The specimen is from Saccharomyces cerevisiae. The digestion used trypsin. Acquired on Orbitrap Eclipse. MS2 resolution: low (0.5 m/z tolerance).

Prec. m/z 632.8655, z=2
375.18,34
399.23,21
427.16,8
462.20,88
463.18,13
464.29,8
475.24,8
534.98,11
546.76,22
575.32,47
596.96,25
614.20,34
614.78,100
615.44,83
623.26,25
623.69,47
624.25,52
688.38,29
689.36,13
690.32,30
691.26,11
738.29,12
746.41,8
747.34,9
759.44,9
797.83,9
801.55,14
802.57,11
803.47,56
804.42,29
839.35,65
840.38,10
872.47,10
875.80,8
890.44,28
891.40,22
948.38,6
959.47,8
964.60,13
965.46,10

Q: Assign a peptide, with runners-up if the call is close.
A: ATQYLILSSLR
P(correct): 0.99

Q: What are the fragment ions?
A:
- 462.20: y4
- 803.47: b7
- 624.25: p-H2O²⁺
- 575.32: y5
- 375.18: y3
- 690.32: b6
- 804.42: b7 M+1
- 688.38: y6
- 890.44: b8
- 546.76: y9²⁺
- 801.55: y7
- 463.18: y4 M+1
- 689.36: y6 M+1
- 964.60: y8
- 691.26: b6 M+1
- 965.46: y8 M+1
- 872.47: b8-H2O
- 959.47: b9-H2O

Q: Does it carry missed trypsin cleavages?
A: No, none.

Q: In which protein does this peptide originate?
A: DNA repair protein RAD2 (RAD2, P07276), residues 198 to 208.